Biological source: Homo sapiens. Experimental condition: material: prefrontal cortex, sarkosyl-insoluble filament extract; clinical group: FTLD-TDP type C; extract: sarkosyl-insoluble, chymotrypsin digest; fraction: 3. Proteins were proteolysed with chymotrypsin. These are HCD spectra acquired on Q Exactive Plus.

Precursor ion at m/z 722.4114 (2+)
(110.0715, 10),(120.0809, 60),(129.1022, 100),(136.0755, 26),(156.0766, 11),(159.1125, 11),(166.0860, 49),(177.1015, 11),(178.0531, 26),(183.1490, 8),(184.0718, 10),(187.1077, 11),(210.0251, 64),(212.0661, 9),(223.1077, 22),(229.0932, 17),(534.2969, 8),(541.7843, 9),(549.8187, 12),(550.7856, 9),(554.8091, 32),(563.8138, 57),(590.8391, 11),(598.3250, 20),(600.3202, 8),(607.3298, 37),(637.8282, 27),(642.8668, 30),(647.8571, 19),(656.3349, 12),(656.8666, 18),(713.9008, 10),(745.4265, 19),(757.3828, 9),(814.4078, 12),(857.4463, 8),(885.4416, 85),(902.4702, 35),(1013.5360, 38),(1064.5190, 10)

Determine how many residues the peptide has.
A total of 13 residues.

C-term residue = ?
The residue is leucine or isoleucine (L/I).

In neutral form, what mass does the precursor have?
1442.808 Da = 2 × (m/z − 1.00728).

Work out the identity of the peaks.
656.3349 is b5, 757.3828 is b6 +T, 814.4078 is b7 +G, 885.4416 is b8 +A, 1013.5360 is b9 +K, 563.8138 is b10 2+ +I, 607.3298 is b11 2+ +S, 656.8666 is b12 2+ +V, 554.8091 is b10-H2O 2+, 598.3250 is b11-H2O 2+, 647.8571 is b12-H2O 2+, 857.4463 is a8, 713.9008 is prec-NH3 2+

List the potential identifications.
RLQEETGAKISVL
Probability correct: 0.99

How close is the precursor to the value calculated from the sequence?
The m/z should be 722.4119 in theory, so the error is -0.7 ppm.

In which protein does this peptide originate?
KH domain-containing, RNA-binding, signal transduction-associated protein 1 (KHDRBS1, Q07666), residues 186 to 198.

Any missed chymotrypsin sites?
Missed cleavage count: 1; located after L2.